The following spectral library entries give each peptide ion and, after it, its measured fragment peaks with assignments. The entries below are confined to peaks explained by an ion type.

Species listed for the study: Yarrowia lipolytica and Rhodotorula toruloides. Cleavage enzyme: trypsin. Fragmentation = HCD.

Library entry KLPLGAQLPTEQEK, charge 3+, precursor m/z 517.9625
129.066: 325 <int(GA)>
129.102: 880 <y1-18>
147.113: 126 <y1>
183.149: 179 <int(LP-28)>
199.108: 142 <int(PT)>
200.103: 147 <int(AQ)>
211.144: 167 <int(LP)>
242.187: 369 <b2>
257.125: 151 <int(GAQ)>
290.695: 537 <b6^2>
339.203: 396 <int(QLP)>
354.725: 707 <b7^2>
366.183: 3740 <y6^2>
370.208: 152 <int(LGAQ)>
386.204: 122 <y3-18>
387.188: 134 <y3-17>
404.215: 205 <y3>
411.268: 287 <b8^2>
422.725: 286 <y7^2>
452.324: 208 <b4>
456.211: 294 <int(PTEQ)>
467.262: 1242 <int(PLGAQ)>
477.750: 122 <y8-18^2>
509.346: 894 <b5>
533.258: 445 <y4>
563.351: 170 <b6-17>
585.253: 436 <int(PTEQE)>
634.306: 1118 <y5>
655.853: 263 <y12^2>
680.448: 384 <a7>
690.429: 245 <b7-18>
691.416: 733 <b7-17>
708.442: 4905 <b7>
713.347: 923 <y6-18>
731.358: 10000 <y6>
793.531: 316 <a8>
804.504: 213 <b8-17>
821.525: 1134 <b8>
826.434: 124 <y7-18>
844.442: 953 <y7>
Estimated confidence: confident

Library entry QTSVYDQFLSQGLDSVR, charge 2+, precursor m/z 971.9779
136.075: 485 <imm(Y)>
175.118: 1105 <y1>
202.118: 601 <a2>
212.103: 750 <b2-18>
213.087: 389 <b2-17>
230.113: 2345 <b2>
274.187: 369 <y2>
299.135: 1149 <b3-18>
317.146: 746 <b3>
361.219: 2213 <y3>
398.204: 2002 <b4-18>
399.188: 2299 <b4-17>
407.156: 886 <int(YDQ)>
416.214: 898 <b4>
476.247: 1536 <y4>
554.225: 282 <int(YDQF)>
561.267: 513 <b5-18>
562.252: 1106 <b5-17>
579.276: 317 <b5>
589.330: 465 <y5>
646.352: 3875 <y6>
676.294: 1201 <b6-18>
677.281: 674 <b6-17>
694.305: 613 <b6>
757.384: 551 <y7-17>
774.411: 2052 <y7>
804.352: 539 <b7-18>
805.339: 602 <b7-17>
822.365: 345 <b7>
844.416: 346 <y8-17>
861.443: 9302 <y8>
951.421: 575 <b8-18>
952.405: 1851 <b8-17>
962.973: 10000 <precursor-18^2>
969.435: 310 <b8>
974.526: 6265 <y9>
1064.504: 454 <b9-18>
1065.491: 274 <b9-17>
1082.514: 323 <b9>
1121.593: 5698 <y10>
1231.640: 310 <y11-18>
1232.627: 1086 <y11-17>
1249.653: 4097 <y11>
1347.653: 530 <y12-17>
1364.679: 6924 <y12>
1509.740: 273 <y13-18>
1510.714: 354 <y13-17>
1527.742: 7334 <y13>
1626.808: 1378 <y14>
1713.839: 2123 <y15>
Estimated confidence: confident